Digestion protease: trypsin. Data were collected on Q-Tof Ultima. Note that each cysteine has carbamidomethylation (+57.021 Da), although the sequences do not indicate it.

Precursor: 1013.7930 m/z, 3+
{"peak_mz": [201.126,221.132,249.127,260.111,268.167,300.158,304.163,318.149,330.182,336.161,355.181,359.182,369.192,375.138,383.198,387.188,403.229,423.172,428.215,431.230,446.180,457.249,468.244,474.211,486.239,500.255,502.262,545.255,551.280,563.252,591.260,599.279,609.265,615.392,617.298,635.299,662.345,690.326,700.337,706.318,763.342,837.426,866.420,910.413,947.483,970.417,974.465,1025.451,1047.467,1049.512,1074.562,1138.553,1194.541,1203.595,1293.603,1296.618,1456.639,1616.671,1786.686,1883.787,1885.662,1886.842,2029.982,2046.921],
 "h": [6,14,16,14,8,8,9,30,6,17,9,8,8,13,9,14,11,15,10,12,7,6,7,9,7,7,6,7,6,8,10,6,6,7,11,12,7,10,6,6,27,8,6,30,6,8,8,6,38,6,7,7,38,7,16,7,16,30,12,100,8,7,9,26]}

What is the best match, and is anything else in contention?
TFSLADVCVYPGICYVFHFGLCEER (prob. 99%)

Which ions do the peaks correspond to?
1047.467 = y8, 1194.541 = y9, 910.413 = y7, 318.149 = b3-H2O, 1616.671 = y12, 763.342 = y6, 2046.921 = y16, 336.161 = b3, 249.127 = b2, 1293.603 = y10, 1456.639 = y11, 423.172 = int CVY, 387.188 = int SLAD, 221.132 = a2, 635.299 = b6, 431.230 = b4-H2O, 617.298 = b6-H2O, 591.260 = int PGICY, 690.326 = int PGICYV, 304.163 = y2, 300.158 = int LAD, 268.167 = int PGI, 706.318 = y5, 502.262 = b5-H2O